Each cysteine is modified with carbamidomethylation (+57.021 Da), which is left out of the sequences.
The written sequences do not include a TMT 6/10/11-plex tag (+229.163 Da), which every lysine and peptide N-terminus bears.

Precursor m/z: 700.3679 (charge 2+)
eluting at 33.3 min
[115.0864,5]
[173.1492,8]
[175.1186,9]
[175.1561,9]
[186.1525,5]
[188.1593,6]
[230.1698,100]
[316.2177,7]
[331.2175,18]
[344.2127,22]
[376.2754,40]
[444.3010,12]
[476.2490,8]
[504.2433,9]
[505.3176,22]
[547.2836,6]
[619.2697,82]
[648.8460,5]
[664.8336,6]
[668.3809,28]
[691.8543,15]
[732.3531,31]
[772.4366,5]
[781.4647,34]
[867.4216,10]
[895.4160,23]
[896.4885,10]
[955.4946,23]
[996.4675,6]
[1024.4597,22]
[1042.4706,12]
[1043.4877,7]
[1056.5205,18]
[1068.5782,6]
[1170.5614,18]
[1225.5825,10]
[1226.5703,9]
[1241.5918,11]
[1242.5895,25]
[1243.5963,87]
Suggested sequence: NCDLYEK
Estimated confidence: 99%
Competing matches: nothing close
Modifications: only the fixed ones
Molecular formula: C55[13C]8H100N12[15N]2O19S
Theoretical neutral mass: 1398.7219 Da
Precursor error: -0.5 ppm
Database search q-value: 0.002
Protein: Albumin (Alb, P07724)
Protein positions: 415-421
Protein's organism: Mus musculus
Neutral mass: 1398.721 Da
Cleavage: one end was not made by the enzyme
Order not shown by the fragments: none
Ion assignments: 376.2754 y1, 505.3176 y2, 668.3809 y3, 781.4647 y4, 896.4885 y5, 1056.5205 y6, 344.2127 b1, 504.2433 b2, 619.2697 b3, 732.3531 b4, 895.4160 b5, 1024.4597 b6, 316.2177 a1, 476.2490 a2, 867.4216 a5, 996.4675 a6, 691.8543 p-NH3^2, 230.1698 tag ion

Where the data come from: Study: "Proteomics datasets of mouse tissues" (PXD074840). Taxonomy: Mus musculus. Experimental condition: strain: C57BL/6N; sex: male and female mixed in TMT set. Digest: trypsin. Fragmentation was carried out by HCD, with Orbitrap Exploris 240 as the instrument.